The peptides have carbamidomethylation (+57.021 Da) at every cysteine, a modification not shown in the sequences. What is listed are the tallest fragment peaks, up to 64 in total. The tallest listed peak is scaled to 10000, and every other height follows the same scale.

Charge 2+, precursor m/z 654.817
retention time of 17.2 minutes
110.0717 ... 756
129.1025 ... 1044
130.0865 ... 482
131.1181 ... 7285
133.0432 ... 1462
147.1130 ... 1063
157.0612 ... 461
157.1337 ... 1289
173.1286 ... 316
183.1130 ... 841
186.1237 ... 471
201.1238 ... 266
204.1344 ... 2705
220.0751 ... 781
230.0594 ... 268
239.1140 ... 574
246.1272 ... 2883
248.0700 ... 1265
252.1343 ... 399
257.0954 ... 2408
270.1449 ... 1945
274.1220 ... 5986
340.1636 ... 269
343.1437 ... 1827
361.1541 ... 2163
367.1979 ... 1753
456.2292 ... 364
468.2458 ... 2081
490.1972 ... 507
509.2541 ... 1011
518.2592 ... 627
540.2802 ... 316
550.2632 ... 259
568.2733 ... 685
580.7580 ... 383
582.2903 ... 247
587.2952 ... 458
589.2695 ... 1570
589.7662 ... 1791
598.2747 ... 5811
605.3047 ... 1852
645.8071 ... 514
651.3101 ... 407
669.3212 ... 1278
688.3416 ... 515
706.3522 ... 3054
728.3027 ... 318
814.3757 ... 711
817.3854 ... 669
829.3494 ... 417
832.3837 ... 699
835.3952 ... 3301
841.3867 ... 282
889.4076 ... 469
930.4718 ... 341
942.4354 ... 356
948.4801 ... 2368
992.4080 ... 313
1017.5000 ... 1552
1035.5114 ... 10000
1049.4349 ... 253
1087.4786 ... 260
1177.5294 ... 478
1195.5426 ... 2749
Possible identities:
  ICSLETHTYGK - confident, 99%
Molecular formula: C56H89N15O19S | Source protein: PAS domain-containing protein (GPY51_04675, A0A6L9JGI8) | Precursor neutral mass: 1307.619 Da | Residues the ladder does not order: none
Assigned peaks: 110.0717 immonium H | 129.1025 y(1)-H2O | 130.0865 y(1)-NH3 | 133.0432 immonium C(cam) | 147.1130 y(1) | 173.1286 SL-CO internal | 183.1130 SL-H2O internal | 186.1237 y(2)-H2O | 201.1238 SL internal | 204.1344 y(2) | 220.0751 CS-CO internal | 230.0594 CS-H2O internal | 239.1140 TH internal | 246.1272 a(2) | 248.0700 CS internal | 274.1220 b(2) | 340.1636 THT internal | 343.1437 b(3)-H2O | 361.1541 b(3) | 367.1979 y(3) | 456.2292 b(4)-H2O | 468.2458 y(4) | 490.1972 CSLE internal | 509.2541 y(9)-H2O^2 | 518.2592 y(9)^2 | 587.2952 y(5)-H2O | 589.2695 y(10)-H2O^2 | 589.7662 y(10)-NH3^2 | 598.2747 y(10)^2 | 605.3047 y(5) | 645.8071 precursor-H2O^2 | 688.3416 y(6)-H2O | 706.3522 y(6) | 817.3854 y(7)-H2O | 835.3952 y(7) | 841.3867 b(7) | 930.4718 y(8)-H2O | 942.4354 b(8) | 948.4801 y(8) | 1017.5000 y(9)-H2O | 1035.5114 y(9) | 1087.4786 b(9)-H2O | 1177.5294 y(10)-H2O | 1195.5426 y(10)

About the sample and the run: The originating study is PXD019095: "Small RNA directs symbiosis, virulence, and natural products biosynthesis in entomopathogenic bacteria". The sample was taken from Photorhabdus laumondii. Digestion was done with trypsin. The data come from Q Exactive.